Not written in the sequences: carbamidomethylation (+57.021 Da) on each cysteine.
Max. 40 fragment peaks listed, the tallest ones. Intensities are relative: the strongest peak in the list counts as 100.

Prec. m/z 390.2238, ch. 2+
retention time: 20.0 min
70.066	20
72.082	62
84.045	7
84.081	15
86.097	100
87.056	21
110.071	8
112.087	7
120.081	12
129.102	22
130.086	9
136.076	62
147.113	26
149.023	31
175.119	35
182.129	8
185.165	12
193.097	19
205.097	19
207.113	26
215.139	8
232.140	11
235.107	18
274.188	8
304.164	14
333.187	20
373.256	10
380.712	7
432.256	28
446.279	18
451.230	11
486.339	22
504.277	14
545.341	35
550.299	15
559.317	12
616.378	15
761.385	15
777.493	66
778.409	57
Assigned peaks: {"immonium V": 72.082, "immonium L/I": 86.097, "immonium R-NH3": 112.087, "immonium Y": 136.076, "y1": 175.119, "a2": 207.113, "y2": 232.140, "b2": 235.107, "y3": 333.187, "y4": 432.256, "y5": 545.341, "y6": 616.378}
Sequences that fit:
1. YAIVTGR | likely
2. YAISVAR | long shot
Measured neutral mass: 778.433 Da

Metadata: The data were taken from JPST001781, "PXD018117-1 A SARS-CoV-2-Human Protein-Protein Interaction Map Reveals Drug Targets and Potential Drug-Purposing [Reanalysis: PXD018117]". Enzyme: trypsin. Run on Q Exactive Plus.